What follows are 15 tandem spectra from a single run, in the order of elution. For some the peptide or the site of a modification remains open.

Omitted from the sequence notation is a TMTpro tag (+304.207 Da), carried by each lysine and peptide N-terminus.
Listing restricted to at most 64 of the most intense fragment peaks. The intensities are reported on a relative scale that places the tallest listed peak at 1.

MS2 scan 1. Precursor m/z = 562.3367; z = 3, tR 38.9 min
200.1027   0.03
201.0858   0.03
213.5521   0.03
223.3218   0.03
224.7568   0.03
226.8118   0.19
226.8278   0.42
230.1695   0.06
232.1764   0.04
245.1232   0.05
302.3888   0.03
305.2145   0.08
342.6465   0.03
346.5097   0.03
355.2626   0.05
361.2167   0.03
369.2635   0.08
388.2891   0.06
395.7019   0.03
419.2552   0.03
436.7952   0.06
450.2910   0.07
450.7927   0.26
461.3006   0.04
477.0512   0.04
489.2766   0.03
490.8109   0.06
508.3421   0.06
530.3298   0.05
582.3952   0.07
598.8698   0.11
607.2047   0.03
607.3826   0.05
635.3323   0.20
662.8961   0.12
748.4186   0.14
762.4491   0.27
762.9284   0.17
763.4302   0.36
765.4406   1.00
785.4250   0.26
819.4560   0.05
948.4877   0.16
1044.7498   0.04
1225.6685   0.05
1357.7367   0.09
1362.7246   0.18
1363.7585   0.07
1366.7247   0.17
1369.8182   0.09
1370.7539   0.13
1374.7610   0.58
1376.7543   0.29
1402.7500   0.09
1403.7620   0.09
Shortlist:
1. KYPQAQVSR, low, 50%
Precursor neutral mass: 1683.988 Da
Fragment annotation: y2-NH3 245.1232; cleaved tag 305.2145; y3 361.2167; b1++ 369.2635; b2++ 450.7927; y4 489.2766; b3-NH3++ 490.8109; b5++ 598.8698; b6++ 662.8961; y7 785.4250; y8 948.4877

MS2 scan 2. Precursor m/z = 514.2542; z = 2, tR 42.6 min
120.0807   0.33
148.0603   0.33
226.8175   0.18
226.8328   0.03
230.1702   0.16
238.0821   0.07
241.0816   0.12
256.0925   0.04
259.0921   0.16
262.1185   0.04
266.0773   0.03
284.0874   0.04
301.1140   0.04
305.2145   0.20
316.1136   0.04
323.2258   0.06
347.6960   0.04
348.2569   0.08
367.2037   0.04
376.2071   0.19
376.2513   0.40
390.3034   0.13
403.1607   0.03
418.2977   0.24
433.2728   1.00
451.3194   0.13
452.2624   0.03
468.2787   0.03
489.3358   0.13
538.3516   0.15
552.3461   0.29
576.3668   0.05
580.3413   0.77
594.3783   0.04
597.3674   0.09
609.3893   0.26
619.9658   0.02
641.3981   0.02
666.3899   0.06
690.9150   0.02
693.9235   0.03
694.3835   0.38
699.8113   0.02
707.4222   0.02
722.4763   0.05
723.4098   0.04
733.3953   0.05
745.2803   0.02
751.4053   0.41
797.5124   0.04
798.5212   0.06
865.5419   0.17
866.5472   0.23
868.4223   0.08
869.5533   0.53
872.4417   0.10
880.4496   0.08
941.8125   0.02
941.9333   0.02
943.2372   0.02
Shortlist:
1. AGFNGEE, fairly high, 85%
Formula: C38[13C]7H67N9[15N]2O16 | Bond coverage: 6 of 6 | Precursor neutral mass: 1026.494 Da
Fragment annotation: immonium F 120.0807; y1 148.0603; y2-H2O 259.0921; int(FN) 262.1185; int(NGE) 301.1140; cleaved tag 305.2145; y3-H2O 316.1136; a1 348.2569; b1 376.2513; b2 433.2728; a3 552.3461; b3 580.3413; a4 666.3899; b4 694.3835; a5 723.4098; b5-H2O 733.3953; b5 751.4053; b6 880.4496

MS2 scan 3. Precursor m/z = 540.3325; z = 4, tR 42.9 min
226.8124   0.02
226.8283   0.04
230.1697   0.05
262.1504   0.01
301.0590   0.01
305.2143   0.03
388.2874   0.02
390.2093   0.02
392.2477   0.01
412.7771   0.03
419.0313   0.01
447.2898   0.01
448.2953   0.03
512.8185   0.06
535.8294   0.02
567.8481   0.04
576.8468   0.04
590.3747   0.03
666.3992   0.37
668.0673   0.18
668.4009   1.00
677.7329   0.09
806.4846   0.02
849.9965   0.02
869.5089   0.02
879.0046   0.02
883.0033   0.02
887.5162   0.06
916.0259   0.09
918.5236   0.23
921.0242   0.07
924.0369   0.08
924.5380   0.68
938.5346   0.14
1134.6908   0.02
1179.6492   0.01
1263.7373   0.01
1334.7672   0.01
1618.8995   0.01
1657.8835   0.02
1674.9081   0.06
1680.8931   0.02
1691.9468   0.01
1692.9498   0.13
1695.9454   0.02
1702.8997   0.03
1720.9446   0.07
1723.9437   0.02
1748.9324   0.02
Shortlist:
1. SKAEQALKQSR, fairly high, 90%
Formula: C75[13C]21H167N21[15N]6O27 | Bond coverage: 7 of 10 | Precursor neutral mass: 2157.301 Da
Fragment annotation: y2 262.1504; cleaved tag 305.2143; y3 390.2093; b1 392.2477; b2++ 412.7771; b3++ 448.2953; b4++ 512.8185; prec-H2O++++ 535.8294; y7++ 567.8481; b5++ 576.8468; b8+++ 590.3747; y7 1134.6908; y8 1263.7373; y9 1334.7672

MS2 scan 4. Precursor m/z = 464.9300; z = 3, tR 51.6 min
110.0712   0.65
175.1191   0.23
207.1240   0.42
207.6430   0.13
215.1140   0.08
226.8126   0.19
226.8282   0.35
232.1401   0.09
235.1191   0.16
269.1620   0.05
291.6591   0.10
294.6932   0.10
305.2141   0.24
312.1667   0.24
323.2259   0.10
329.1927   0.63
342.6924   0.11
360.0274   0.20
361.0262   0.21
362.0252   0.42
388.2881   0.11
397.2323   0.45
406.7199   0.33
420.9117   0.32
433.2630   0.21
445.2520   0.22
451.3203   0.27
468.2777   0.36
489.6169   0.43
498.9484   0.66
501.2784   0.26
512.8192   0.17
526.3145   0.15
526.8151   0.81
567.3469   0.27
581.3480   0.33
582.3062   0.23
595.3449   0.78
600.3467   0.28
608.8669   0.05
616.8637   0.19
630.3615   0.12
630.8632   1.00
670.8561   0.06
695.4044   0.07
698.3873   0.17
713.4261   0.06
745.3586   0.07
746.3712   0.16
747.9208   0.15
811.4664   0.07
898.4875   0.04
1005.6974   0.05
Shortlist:
1. YVMLHGVNR, fairly high, 85%
Formula: C56[13C]7H102N16[15N]2O15S | Bond coverage: 6 of 8 | Precursor neutral mass: 1391.768 Da
Fragment annotation: immonium H 110.0712; y1 175.1191; y5++ 291.6591; cleaved tag 305.2141; y4 445.2520; b1 468.2777; b2 567.3469; y5 582.3062; b3 698.3873; b4 811.4664

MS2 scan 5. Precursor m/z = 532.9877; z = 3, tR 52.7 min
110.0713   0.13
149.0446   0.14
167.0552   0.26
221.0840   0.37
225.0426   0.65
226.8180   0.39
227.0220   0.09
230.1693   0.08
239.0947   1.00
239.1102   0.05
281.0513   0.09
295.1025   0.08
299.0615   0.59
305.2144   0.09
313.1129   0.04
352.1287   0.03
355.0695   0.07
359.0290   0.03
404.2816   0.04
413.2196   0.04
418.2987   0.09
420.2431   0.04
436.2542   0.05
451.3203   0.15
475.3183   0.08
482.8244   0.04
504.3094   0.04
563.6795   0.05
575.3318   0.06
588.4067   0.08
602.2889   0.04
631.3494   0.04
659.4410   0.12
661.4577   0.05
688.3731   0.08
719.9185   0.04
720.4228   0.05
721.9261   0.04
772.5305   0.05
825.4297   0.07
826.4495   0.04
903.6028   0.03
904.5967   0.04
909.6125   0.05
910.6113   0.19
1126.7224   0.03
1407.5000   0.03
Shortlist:
1. AVIAIHGGAGAISR, medium, 80%
Precursor neutral mass: 1595.941 Da
Fragment annotation: immonium H 110.0713; cleaved tag 305.2144; y9++ 413.2196; b2 475.3183; b3 588.4067; y7 631.3494; b4 659.4410; y8 688.3731; b5 772.5305; y9 825.4297

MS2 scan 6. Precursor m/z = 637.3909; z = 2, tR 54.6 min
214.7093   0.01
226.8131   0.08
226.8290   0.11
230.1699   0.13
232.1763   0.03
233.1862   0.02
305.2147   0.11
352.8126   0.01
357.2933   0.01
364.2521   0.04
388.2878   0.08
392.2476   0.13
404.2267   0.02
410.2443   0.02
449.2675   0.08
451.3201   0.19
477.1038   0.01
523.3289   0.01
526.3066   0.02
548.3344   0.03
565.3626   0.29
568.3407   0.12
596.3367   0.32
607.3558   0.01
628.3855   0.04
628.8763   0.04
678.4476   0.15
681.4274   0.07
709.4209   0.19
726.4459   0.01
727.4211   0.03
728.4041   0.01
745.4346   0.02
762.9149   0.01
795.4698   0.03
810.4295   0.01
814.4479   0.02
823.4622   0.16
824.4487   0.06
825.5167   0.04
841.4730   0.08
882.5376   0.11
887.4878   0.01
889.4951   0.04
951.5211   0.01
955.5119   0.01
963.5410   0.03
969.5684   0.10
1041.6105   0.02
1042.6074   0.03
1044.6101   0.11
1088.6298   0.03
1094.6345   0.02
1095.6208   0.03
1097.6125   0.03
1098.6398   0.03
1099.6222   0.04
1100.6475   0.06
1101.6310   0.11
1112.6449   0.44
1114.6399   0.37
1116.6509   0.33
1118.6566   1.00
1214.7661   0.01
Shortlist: no peptide assigned
Precursor neutral mass: 1272.767 Da

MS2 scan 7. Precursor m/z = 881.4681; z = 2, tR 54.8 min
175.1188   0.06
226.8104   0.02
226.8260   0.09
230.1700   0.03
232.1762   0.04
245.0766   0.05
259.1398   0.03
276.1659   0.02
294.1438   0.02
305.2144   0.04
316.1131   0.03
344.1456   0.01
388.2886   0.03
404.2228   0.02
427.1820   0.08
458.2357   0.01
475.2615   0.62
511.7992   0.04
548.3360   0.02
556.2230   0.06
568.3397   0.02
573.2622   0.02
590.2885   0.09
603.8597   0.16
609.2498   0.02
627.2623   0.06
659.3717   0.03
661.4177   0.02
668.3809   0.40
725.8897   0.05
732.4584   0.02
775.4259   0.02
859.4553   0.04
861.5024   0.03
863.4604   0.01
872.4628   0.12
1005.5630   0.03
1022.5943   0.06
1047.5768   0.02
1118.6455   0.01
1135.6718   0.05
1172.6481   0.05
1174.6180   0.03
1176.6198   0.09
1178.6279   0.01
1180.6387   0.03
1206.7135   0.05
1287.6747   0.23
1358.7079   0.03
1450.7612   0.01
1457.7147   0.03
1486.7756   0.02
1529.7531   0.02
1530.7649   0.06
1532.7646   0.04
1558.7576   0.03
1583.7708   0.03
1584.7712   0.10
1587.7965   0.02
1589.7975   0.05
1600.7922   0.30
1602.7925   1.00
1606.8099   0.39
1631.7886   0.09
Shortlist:
1. YTM(ox)RTTVNAQTR, very low, 30%
Precursor neutral mass: 1760.922 Da
Fragment annotation: y1 175.1188; y2-NH3 259.1398; y2 276.1659; cleaved tag 305.2144; y3 404.2228; y4-NH3 458.2357; y4 475.2615; b4 872.4628; b8 1287.6747; b9 1358.7079; b10 1486.7756; b11 1587.7965

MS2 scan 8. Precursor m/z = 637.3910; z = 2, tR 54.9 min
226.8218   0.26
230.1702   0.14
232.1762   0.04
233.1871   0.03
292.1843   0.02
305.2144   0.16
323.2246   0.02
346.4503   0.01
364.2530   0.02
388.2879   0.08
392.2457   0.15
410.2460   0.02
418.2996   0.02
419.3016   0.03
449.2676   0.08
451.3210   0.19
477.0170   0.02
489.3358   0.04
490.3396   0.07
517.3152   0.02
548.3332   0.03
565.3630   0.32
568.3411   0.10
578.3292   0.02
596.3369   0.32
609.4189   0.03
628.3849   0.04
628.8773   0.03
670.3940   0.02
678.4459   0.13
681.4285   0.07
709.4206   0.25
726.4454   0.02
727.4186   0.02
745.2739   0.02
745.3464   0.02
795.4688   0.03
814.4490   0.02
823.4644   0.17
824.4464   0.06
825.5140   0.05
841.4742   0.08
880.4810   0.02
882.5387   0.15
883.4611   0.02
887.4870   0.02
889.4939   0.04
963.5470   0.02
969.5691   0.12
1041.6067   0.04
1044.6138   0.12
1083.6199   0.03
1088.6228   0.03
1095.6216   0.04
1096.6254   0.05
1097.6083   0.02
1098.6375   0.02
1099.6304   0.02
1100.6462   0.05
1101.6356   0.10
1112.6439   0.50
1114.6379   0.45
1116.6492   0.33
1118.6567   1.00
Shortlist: no confident match
Precursor neutral mass: 1272.767 Da

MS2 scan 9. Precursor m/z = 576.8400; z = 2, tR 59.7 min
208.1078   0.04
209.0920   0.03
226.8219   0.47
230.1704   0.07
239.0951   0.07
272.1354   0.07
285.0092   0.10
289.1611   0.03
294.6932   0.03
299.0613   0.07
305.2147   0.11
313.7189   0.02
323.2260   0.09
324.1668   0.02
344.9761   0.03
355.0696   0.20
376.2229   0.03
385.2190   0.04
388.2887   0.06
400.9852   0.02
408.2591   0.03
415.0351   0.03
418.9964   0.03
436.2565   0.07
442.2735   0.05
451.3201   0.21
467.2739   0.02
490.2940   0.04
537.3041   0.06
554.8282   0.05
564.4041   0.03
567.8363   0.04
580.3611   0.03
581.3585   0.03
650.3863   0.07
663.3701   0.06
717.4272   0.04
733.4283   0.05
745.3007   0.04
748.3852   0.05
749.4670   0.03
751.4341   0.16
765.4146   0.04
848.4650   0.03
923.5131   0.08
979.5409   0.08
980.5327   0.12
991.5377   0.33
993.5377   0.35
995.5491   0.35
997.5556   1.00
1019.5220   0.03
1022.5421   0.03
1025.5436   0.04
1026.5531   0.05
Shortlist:
1. MTLTLNR, low, 55%
Precursor neutral mass: 1151.665 Da
Fragment annotation: y2-NH3 272.1354; y2 289.1611; cleaved tag 305.2147; y3-NH3 385.2190; a1 408.2591; b1 436.2565; b2 537.3041; prec-H2O++ 567.8363; b3 650.3863; y6 717.4272; b4-H2O 733.4283; b4 751.4341

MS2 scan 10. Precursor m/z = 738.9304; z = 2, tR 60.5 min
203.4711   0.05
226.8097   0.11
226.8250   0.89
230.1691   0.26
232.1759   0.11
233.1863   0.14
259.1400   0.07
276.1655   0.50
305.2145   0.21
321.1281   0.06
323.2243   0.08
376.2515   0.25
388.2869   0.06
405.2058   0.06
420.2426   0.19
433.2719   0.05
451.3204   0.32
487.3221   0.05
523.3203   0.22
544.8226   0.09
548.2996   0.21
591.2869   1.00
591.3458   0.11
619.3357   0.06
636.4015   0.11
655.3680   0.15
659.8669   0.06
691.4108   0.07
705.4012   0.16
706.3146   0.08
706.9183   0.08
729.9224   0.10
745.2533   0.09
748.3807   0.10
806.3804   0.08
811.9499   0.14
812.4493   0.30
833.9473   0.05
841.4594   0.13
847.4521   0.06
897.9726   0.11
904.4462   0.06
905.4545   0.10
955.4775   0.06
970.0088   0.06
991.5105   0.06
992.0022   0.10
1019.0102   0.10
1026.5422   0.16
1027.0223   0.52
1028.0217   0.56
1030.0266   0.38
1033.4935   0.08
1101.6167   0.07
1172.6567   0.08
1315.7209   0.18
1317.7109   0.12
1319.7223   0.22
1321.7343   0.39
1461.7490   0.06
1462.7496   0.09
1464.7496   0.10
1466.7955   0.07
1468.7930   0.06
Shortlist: none found
Precursor neutral mass: 1475.846 Da
Several fragments fit a peptide of similar m/z: DQAEKEVVDWETR, charge 3, m/z 738.39; its peaks: y2 276.1655; b2 548.2996; y4 591.2869; b3 619.3357; y5 706.3146; b4 748.3807; y7 904.4462; y8 1033.4935

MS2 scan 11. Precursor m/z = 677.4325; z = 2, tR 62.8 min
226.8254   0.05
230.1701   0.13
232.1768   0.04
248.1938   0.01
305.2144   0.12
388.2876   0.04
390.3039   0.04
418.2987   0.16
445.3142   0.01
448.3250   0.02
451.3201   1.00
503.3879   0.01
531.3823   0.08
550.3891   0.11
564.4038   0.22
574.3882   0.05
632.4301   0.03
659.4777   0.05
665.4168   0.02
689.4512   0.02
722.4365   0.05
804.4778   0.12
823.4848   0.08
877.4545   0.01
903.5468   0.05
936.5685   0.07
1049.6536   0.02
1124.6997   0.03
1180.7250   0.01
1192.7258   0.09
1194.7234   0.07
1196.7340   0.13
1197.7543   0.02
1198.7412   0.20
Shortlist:
1. LITGDVK, high, 99%
Formula: C49[13C]14H110N10[15N]4O17 | Bond coverage: 6 of 6 | Precursor neutral mass: 1352.850 Da
Fragment annotation: cleaved tag 305.2144; a1 390.3039; b1 418.2987; y1 451.3201; a2 503.3879; b2 531.3823; y2 550.3891; b3 632.4301; y3 665.4168; b4 689.4512; y4 722.4365; b5 804.4778; y5 823.4848; b6 903.5468; y6 936.5685

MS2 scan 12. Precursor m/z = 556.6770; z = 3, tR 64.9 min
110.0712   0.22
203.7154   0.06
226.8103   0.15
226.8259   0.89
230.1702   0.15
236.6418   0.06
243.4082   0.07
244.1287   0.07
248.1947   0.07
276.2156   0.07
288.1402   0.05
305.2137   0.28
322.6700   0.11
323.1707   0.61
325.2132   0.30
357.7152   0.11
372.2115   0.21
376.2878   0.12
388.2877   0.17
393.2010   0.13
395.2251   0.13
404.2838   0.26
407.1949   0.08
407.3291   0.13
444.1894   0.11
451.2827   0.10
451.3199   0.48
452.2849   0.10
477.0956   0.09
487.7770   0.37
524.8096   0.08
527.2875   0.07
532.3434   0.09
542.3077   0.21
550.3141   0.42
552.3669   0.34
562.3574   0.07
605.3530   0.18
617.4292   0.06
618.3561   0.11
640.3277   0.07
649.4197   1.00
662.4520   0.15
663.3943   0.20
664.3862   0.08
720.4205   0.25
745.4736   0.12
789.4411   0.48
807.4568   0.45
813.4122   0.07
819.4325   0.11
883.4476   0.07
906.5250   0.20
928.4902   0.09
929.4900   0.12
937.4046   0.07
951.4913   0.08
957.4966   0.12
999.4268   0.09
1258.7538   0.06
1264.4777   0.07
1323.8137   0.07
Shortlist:
1. GSTIGSVIPTK, high, 98%
Formula: C62[13C]14H132N14[15N]4O22 | Bond coverage: 8 of 10 | Precursor neutral mass: 1667.009 Da
Fragment annotation: int(GSV) 244.1287; cleaved tag 305.2137; y3++ 325.2132; y1 451.3199; b3 550.3141; y2 552.3669; y3 649.4197; b4 663.3943; b5 720.4205; y4-NH3 745.4736; b6-H2O 789.4411; b6 807.4568; b7 906.5250

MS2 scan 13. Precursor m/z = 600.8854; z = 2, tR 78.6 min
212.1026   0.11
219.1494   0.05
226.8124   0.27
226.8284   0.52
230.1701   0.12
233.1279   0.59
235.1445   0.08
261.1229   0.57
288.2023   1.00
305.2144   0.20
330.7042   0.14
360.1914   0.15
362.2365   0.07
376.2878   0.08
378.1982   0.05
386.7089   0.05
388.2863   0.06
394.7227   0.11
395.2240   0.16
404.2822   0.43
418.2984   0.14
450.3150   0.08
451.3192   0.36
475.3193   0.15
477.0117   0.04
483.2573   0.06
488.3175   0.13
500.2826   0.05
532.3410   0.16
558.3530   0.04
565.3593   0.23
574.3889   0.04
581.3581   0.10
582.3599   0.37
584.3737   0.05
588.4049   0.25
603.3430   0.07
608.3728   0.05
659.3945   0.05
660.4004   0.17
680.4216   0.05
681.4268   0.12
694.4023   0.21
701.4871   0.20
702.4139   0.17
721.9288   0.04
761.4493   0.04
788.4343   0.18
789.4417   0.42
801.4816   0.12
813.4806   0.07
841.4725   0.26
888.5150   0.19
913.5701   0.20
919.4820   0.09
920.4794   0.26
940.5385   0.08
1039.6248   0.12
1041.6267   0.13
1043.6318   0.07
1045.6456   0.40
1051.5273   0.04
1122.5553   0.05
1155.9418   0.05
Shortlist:
1. GLIIPDLR, low, 45%
Precursor neutral mass: 1199.756 Da
Fragment annotation: y2 288.2023; cleaved tag 305.2144; b1 362.2365; b2 475.3193; y4-NH3 483.2573; y4 500.2826; b3 588.4049; b4 701.4871; b6 913.5701
Probably co-isolated: LNQEMMAVMK, charge 3, m/z 601.67; its peaks: y1 451.3192; b2 532.3410; y2 582.3599; b3 660.4004; y3 681.4268; b4 789.4417; b5 920.4794; b6 1051.5273; b7 1122.5553

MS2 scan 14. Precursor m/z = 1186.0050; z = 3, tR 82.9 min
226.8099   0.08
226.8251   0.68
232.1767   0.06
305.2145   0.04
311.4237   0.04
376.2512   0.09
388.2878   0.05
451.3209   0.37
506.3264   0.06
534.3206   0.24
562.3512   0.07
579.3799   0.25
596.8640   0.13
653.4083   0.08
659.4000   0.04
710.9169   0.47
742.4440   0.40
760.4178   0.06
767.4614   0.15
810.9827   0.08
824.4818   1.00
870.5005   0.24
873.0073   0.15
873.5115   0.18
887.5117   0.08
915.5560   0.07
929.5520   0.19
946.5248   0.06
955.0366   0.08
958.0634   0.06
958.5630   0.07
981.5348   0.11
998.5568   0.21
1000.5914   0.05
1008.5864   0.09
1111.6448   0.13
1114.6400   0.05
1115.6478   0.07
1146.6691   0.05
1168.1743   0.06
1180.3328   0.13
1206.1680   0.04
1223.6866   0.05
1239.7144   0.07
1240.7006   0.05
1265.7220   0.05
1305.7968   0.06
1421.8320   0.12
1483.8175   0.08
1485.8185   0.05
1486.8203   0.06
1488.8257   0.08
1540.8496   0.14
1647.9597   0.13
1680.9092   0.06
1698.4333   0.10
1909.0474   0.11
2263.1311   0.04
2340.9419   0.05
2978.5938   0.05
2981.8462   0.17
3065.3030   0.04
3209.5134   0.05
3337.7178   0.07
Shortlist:
1. AGTPEKLDLNPIGTGPFQLQQYQK, high, 99%
Formula: C143[13C]21H262N34[15N]6O46 | Bond coverage: 20 of 23 | Precursor neutral mass: 3554.993 Da
Fragment annotation: cleaved tag 305.2145; b1 376.2512; y1 451.3209; a3 506.3264; b3 534.3206; y2-NH3 562.3512; y2 579.3799; b6++ 596.8640; b7++ 653.4083; b8++ 710.9169; y3 742.4440; b5 760.4178; b9++ 767.4614; b10++ 824.4818; y4 870.5005; b11++ 873.0073; b11++ iso1 873.5115; int(PEKLD) 887.5117; b12++ 929.5520; y14-NH3++ 946.5248; y14++ 955.0366; b13++ 958.0634; b13++ iso1 958.5630; y5-NH3 981.5348; y5 998.5568; b14++ 1008.5864; y6 1111.6448; prec-NH3+++ 1180.3328; y7 1239.7144; b7 1305.7968; y9 1483.8175; y10 1540.8496; b10 1647.9597; y12-H2O 1680.9092; y14 1909.0474

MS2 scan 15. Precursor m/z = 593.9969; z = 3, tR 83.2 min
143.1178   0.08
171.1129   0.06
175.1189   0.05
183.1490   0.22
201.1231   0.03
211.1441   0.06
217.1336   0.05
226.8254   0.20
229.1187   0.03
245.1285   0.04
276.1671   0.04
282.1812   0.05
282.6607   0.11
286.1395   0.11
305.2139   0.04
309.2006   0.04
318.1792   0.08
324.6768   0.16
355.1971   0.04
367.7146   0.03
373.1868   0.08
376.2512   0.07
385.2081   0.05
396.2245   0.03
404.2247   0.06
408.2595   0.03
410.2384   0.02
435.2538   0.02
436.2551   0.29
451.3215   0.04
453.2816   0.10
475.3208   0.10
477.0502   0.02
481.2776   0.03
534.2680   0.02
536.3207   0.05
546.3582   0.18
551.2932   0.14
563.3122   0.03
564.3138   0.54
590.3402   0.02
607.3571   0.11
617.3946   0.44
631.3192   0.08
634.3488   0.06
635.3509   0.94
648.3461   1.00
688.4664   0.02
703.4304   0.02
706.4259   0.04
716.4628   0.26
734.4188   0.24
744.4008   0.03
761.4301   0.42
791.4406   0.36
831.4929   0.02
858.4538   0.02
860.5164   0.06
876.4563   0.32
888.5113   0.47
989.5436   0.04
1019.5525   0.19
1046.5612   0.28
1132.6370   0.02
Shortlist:
1. MQAVGLDLPFQTR, high, 99%
Formula: C73[13C]7H131N19[15N]2O22S | Bond coverage: 12 of 12 | Precursor neutral mass: 1778.969 Da
Fragment annotation: int(AV-CO) 143.1178; int(AV) 171.1129; y1 175.1189; int(LP-CO) 183.1490; int(LD-CO) 201.1231; int(LP) 211.1441; int(PF-CO) 217.1336; int(LD) 229.1187; int(PF) 245.1285; y2 276.1671; int(GLD) 286.1395; cleaved tag 305.2139; y5++ 324.6768; int(PFQ) 373.1868; int(VGLD) 385.2081; y3 404.2247; a1 408.2595; b1 436.2551; y4-NH3 534.2680; a2 536.3207; y4 551.2932; b2 564.3138; a3 607.3571; y5-NH3 631.3192; b3 635.3509; y5 648.3461; a4 706.4259; b4 734.4188; y6-NH3 744.4008; y6 761.4301; b5 791.4406; y7-H2O 858.4538; y7 876.4563; y8 989.5436; b7 1019.5525; y9 1046.5612; b8 1132.6370

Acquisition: The digestion used trypsin. Spectra were acquired on Orbitrap Fusion Lumos.